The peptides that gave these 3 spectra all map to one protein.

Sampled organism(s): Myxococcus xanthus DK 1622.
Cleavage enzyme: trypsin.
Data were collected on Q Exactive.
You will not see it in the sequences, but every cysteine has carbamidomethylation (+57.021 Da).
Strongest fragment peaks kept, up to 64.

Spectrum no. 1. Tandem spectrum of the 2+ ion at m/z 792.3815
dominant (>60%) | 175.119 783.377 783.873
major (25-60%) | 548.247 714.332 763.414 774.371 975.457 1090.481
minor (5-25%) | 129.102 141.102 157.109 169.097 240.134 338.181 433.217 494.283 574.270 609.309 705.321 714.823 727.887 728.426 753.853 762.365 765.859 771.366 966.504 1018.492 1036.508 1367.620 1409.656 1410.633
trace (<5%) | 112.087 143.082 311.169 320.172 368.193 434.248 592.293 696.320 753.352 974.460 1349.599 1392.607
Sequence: RFEDLAQDDYRR
Probability correct: 99%
Alternatives: none found
What each peak is:
* 175.119 = y1
* 494.283 = y3
* 609.309 = y4
* 1036.508 = y8
* 714.332 = y11^2+
* 433.217 = b3
* 548.247 = b4
* 975.457 = b8
* 1090.481 = b9
* 1409.656 = b11
* 705.321 = b11^2+
* 157.109 = y1-H2O
* 1410.633 = y11-NH3
* 1392.607 = b11-NH3
* 696.320 = b11-H2O^2+
* 783.377 = precursor-H2O^2+
* 783.873 = precursor-NH3^2+
* 320.172 = int(YR)
* 112.087 = immonium R-NH3

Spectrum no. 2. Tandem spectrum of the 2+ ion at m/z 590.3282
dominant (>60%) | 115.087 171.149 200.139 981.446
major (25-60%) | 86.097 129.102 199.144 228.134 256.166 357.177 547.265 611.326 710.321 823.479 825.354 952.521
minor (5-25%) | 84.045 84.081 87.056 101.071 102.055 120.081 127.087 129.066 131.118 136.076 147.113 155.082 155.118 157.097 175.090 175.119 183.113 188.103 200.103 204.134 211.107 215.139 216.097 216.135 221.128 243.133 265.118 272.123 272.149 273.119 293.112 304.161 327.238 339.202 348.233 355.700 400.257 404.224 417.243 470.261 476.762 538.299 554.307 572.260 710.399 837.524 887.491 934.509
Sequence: NLELVGHIER
Probability correct: 99%
Alternatives: none found
What each peak is:
* 175.119 = y1
* 304.161 = y2
* 417.243 = y3
* 554.307 = y4
* 611.326 = y5
* 710.399 = y6
* 355.700 = y6^2+
* 823.479 = y7
* 952.521 = y8
* 476.762 = y8^2+
* 228.134 = b2
* 357.177 = b3
* 470.261 = b4
* 934.509 = y8-H2O
* 211.107 = b2-NH3
* 87.056 = a1
* 200.139 = a2
* 84.045 = immonium E-H2O
* 86.097 = immonium L/I
* 102.055 = immonium E
Likely interfering peptide: VVGVDYPMSGR (2+, m/z 590.29): b2 199.144, b3 256.166, y5 547.265, y7 825.354, y9 981.446

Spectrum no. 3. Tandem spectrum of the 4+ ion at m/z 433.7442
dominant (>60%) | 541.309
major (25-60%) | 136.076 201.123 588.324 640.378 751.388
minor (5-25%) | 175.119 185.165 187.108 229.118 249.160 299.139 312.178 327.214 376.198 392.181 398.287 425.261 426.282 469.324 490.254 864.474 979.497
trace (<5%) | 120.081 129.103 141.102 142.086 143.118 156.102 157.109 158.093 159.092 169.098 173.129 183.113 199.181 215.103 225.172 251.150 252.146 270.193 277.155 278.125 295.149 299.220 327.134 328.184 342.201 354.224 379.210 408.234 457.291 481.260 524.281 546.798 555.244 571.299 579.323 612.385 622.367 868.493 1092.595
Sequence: RLGVDVIDLYYLHR
Probability correct: 99%
Alternatives: none found
What each peak is:
* 175.119 = y1
* 312.178 = y2
* 425.261 = y3
* 588.324 = y4
* 751.388 = y5
* 376.198 = y5^2+
* 864.474 = y6
* 979.497 = y7
* 490.254 = y7^2+
* 1092.595 = y8
* 546.798 = y8^2+
* 270.193 = b2
* 327.214 = b3
* 426.282 = b4
* 541.309 = b5
* 640.378 = b6
* 868.493 = b8
* 157.109 = y1-H2O
* 158.093 = y1-NH3
* 295.149 = y2-NH3
* 408.234 = y3-NH3
* 571.299 = y4-NH3
* 524.281 = b5-NH3
* 622.367 = b6-H2O
* 299.220 = a3
* 398.287 = a4
* 612.385 = a6
* 187.108 = int(VD-CO)
* 201.123 = int(ID-CO)
* 215.103 = int(VD)
* 229.118 = int(ID)
* 249.160 = int(LY-CO)
* 251.150 = int(LH)
* 277.155 = int(LY)
* 299.139 = int(YY-CO)
* 327.134 = int(YY)
* 342.201 = int(IDL)
* 392.181 = int(DLY)
* 555.244 = int(DLYY)
* 136.076 = immonium Y

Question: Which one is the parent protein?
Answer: Oxidoreductase, aldo/keto reductase family (MXAN_0303, Q1DFJ0).

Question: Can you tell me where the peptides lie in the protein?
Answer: RLGVDVIDLYYLHR (113-126), RFEDLAQDDYRR (217-228), NLELVGHIER (241-250).

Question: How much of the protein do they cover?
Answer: Together they cover 36 out of 336 residues (11%).